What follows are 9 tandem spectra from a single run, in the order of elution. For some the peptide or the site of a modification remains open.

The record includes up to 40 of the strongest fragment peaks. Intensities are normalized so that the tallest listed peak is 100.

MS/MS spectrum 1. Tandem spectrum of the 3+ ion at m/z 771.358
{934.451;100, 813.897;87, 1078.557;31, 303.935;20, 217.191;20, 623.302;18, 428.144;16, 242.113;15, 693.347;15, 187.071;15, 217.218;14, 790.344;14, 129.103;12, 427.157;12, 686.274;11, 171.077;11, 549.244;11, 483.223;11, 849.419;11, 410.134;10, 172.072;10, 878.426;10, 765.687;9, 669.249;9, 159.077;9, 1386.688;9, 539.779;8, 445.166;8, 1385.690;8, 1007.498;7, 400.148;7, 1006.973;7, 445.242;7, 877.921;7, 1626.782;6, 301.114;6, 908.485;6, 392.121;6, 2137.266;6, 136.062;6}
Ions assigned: 445.242 (y5), 908.485 (y10), 1078.557 (y12), 539.779 (y12++), 1385.690 (y15), 693.347 (y15++), 1626.782 (y18), 813.897 (y18++), 849.419 (y19++), 877.921 (y20++), 934.451 (y21++), 187.071 (b2), 301.114 (b3), 445.166 (b5), 686.274 (b8), 129.103 (y1-H2O), 427.157 (b5-H2O), 428.144 (b5-NH3), 669.249 (b8-NH3), 159.077 (a2), 765.687 (parent-NH3+++), 171.077 (int P(+15.99)G), 172.072 (int NG), 242.113 (int P(+15.99)GA), 483.223 (int P(+15.99)GAP(+15.99)GA), 549.244 (int P(+15.99)GAP(+15.99)GH), 878.426 (y20++ isotope), 1386.688 (y15 isotope)
Best hit: GENGSP(+15.99)GAP(+15.99)GAP(+15.99)GHP(+15.99)GPP(+15.99)GPVGPSGK
Conf.: 35%

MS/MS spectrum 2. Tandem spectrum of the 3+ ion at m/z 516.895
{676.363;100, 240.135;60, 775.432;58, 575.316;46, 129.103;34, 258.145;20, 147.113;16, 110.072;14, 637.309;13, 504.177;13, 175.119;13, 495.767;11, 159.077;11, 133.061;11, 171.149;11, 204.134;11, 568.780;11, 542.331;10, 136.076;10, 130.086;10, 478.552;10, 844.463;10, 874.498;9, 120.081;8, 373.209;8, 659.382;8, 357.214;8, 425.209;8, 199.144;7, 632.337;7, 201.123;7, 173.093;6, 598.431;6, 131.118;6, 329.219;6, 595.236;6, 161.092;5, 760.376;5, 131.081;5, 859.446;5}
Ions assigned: 147.113 (y1), 204.134 (y2), 542.331 (y5), 568.780 (y9++), 637.309 (y10++), 425.209 (y10+++), 478.552 (y11+++), 504.177 (b7++), 129.103 (y1-H2O), 130.086 (y1-NH3), 110.072 (imm. H), 136.076 (imm. Y)
Best hit: DC(+57.02)HYC(+57.02)RDPLQGK
Conf.: 90%

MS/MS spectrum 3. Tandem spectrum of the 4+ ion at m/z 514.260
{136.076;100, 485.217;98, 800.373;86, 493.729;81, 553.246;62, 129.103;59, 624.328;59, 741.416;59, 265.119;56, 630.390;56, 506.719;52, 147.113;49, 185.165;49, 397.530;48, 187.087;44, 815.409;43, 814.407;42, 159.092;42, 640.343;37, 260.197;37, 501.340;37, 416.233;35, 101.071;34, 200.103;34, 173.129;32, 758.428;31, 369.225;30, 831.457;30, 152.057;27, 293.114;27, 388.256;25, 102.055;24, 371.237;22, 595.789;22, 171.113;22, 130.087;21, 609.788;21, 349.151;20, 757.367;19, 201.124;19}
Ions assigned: 147.113 (y1), 624.328 (y6), 200.103 (b2), 129.103 (y1-H2O), 130.087 (y1-NH3), 101.071 (a1), 136.076 (imm. Y)
Best hit: QAAATGRSNGNVTNSYSIGGK isolated at M+1
Conf.: 55%
Runners-up: VTDPSVAKSM(+15.99)MAC(+57.02)LLSSLK (prob. 5%)

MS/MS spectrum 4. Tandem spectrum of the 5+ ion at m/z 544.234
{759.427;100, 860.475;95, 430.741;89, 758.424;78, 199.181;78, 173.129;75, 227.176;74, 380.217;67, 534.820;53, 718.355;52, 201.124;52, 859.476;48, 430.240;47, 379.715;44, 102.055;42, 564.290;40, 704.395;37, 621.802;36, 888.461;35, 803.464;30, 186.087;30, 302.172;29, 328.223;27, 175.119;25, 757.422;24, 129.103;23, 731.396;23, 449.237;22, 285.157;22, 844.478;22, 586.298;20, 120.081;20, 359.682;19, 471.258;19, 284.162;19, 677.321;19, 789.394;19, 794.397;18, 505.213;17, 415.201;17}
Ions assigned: no ion series assigned
Best hit: not identified

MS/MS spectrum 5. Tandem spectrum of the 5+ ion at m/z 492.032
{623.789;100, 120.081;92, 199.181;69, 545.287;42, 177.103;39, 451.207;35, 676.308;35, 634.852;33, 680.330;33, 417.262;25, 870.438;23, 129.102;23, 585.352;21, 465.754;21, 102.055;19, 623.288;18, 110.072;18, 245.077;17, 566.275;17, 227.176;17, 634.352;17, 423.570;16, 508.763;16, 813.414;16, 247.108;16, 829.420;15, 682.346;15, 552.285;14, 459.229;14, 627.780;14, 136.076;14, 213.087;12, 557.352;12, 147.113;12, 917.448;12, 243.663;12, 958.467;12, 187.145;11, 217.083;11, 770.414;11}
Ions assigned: 147.113 (y1), 627.780 (y11++), 676.308 (y12++), 451.207 (y12+++), 417.262 (b3), 585.352 (b5), 829.420 (b7), 958.467 (b8), 129.102 (y1-H2O), 102.055 (imm. E), 110.072 (imm. H), 120.081 (imm. F)
Best hit: LRFPAEDEFPDLSSHNN(+0.98)HMAK
Conf.: 40%
Runners-up: LRFPAEDEFPDLSSHN(+0.98)NHMAK (prob. 40%)

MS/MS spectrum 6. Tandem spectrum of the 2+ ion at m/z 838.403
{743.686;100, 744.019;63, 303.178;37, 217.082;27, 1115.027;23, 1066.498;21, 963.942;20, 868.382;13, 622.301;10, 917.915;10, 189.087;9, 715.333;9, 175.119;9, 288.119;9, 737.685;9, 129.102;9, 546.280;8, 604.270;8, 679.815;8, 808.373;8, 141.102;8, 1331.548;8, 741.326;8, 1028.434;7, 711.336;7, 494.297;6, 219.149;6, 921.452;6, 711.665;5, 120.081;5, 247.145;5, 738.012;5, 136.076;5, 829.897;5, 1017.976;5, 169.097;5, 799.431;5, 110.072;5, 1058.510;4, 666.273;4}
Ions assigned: 175.119 (y1), 546.280 (y4), 808.373 (y6), 921.452 (y7), 1058.510 (y8), 622.301 (y10++), 679.815 (y11++), 715.333 (y12++), 247.145 (b2), 219.149 (a2), 829.897 (parent-NH3++), 110.072 (imm. H), 120.081 (imm. F)
Best hit: VFAN(+0.98)GQHLFDFSHR
Conf.: 98%

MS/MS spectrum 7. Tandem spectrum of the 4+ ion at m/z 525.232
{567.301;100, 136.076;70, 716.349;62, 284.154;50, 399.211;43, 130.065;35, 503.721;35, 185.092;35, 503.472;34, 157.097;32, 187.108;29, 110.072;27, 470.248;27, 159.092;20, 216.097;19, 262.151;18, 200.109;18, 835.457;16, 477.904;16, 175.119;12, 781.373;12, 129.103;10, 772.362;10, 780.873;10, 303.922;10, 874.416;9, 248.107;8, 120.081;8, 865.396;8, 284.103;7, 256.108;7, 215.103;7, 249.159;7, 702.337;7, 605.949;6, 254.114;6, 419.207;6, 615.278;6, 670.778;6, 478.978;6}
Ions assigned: 175.119 (y1), 262.151 (y2), 399.211 (y3), 200.109 (y3++), 470.248 (y4), 567.301 (y5), 284.154 (y5++), 716.349 (y11++), 477.904 (y11+++), 780.873 (y12++), 503.472 (y15++++), 185.092 (b2), 772.362 (y12-NH3++), 865.396 (y13-NH3++), 254.114 (b3-H3PO4), 157.097 (a2), 419.207 (int FRD), 702.337 (int PFRDW), 110.072 (imm. H), 120.081 (imm. F), 136.076 (imm. Y), 159.092 (imm. W), 503.721 (y15++++ isotope), 781.373 (y12++ isotope)
Best hit: SPS(+79.97)WEPFRDWYPAHSR
Conf.: 65%
Runners-up: S(+79.97)PSWEPFRDWYPAHSR (prob. 35%)

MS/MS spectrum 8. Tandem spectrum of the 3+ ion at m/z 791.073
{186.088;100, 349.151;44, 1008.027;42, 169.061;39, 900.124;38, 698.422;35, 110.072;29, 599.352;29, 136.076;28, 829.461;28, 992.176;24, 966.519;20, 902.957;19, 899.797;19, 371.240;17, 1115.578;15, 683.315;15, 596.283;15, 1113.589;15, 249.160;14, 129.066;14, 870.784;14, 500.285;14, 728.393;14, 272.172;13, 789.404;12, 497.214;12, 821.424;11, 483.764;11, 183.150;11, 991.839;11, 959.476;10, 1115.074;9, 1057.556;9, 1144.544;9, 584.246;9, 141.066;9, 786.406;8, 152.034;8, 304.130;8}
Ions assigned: no ion series assigned
Best hit: unidentified

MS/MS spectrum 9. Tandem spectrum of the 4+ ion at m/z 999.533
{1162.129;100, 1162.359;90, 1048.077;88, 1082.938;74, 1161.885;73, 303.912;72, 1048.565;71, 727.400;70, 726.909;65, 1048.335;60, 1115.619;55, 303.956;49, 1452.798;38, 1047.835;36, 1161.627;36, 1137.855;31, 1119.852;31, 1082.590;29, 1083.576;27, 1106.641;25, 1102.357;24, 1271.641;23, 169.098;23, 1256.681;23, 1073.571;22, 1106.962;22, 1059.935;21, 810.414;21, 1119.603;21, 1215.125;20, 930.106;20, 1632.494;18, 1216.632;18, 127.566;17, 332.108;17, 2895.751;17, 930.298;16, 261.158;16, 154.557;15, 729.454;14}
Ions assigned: 261.158 (y2), 729.454 (y6), 1256.681 (y11), 1452.798 (y13), 726.909 (y13++), 1119.603 (y20++), 332.108 (b3), 810.414 (b22+++), 1271.641 (b23++)
Best hit: ESDIM(+15.99)TTN(+0.98)GVIHVVDKLLYPADIPVGNDQLLELLNK isolated at M+1
Conf.: 35%
Runners-up: ESDIM(+15.99)TTNGVIHVVDKLLYPADIPVGNDQLLELLNK isolated at M+2 (prob. 20%)

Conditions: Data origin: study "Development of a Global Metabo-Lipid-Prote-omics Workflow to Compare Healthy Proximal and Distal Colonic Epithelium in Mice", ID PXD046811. Sample from Mus musculus. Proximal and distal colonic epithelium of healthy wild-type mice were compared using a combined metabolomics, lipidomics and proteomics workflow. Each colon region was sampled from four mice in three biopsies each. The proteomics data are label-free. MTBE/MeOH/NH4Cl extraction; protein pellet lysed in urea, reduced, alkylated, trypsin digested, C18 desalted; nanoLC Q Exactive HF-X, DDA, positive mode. The sample: genotype: wild type; health: healthy. Peptides were generated by digestion with trypsin. Acquisition: HCD on Q Exactive HF-X.